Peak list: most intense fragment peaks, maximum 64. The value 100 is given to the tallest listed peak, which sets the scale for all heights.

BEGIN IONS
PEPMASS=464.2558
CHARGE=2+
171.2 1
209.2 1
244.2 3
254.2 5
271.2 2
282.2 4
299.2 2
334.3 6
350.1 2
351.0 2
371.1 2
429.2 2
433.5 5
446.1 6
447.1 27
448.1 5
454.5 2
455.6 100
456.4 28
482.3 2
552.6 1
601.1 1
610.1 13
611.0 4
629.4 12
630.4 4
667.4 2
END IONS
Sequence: (cam)-QIFTHPK - less likely
Observed mass: 926.497 Da
Marked peaks: 455.6 p-H2O²⁺ | 629.4 y5 | 630.4 y5 M+1 | 282.2 b2-NH3 | 244.2 y2 | 482.3 y4 | 271.2 a2 | 299.2 b2 | 667.4 b5-NH3 | 429.2 b3-NH3

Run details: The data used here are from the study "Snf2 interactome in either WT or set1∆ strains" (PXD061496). Sample source (organism): Saccharomyces cerevisiae. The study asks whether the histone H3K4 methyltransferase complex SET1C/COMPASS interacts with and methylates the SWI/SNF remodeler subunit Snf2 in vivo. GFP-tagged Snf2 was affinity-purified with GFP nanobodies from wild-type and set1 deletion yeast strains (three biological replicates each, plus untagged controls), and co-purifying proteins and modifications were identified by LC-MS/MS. The sample: material: Snf2-GFP affinity purification; extract: GFP nanobody pull-down, in-gel trypsin digest. Cleaved with trypsin. MS used: Orbitrap Fusion. Fragment tolerance: 0.5 m/z.